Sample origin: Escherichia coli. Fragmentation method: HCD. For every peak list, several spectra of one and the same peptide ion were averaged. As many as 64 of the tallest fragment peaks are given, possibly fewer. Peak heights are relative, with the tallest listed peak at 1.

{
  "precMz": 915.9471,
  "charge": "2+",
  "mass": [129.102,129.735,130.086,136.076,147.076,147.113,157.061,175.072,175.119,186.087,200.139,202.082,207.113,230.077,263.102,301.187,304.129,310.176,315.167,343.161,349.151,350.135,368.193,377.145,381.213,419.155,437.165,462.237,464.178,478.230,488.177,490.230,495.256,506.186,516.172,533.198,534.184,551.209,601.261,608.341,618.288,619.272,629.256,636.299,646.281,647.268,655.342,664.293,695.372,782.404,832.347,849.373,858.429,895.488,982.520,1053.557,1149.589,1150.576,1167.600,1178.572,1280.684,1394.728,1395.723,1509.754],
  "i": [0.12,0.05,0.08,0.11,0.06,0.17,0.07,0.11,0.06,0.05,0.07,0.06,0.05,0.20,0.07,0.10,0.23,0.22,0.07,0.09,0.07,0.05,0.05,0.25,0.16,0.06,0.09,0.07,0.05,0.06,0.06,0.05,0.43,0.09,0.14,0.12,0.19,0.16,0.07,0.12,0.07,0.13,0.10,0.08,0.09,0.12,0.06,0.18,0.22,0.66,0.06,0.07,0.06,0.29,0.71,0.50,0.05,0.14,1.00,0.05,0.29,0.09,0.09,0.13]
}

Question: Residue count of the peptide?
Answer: 17 residues in total.

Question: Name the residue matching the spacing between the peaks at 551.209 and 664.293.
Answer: The gap is 113.084, which matches leucine or isoleucine (L/I), residue mass 113.084.

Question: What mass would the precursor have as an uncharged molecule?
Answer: Using (m/z − 1.00728) × 2, the mass is 1829.880 Da.

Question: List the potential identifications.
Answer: SSFN[+0.9840]NINASISSINAYK [0.95]

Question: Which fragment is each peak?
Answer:
1167.600	y11
982.520	y9
782.404	y7
1053.557	y10
495.256	y4
895.488	y8
1280.684	y12
377.145	int(FN[+0.9840]N)
304.129	b3-H2O
695.372	y6
310.176	y2
230.077	int(N[+0.9840]N)
534.184	b5-NH3
664.293	b6
147.113	y1
551.209	b5
381.213	y3
1150.576	y11-NH3
1509.754	y14
533.198	b5-H2O
608.341	y5
129.102	y1-H2O
647.268	b6-NH3
175.072	b2
136.076	Y immonium
343.161	int(N[+0.9840]NI)
646.281	b6-H2O
437.165	b4
1395.723	y13 isotope
1394.728	y13
636.299	a6
130.086	y1-NH3
263.102	int(FN[+0.9840])
157.061	b2-H2O
849.373	b8
462.237	int(INAY)
349.151	int(NAY)
315.167	int(SIN)
202.082	int(N[+0.9840]N-CO)
478.230	y4-NH3
147.076	a2
419.155	b4-H2O
832.347	b8-NH3
490.230	int(FN[+0.9840]NI)
186.087	int(NA)
464.178	int(SFN[+0.9840]N)
1149.589	y11-H2O
350.135	int(SFN[+0.9840])

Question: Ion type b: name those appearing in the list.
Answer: b2, b4, b5, b6 and b8.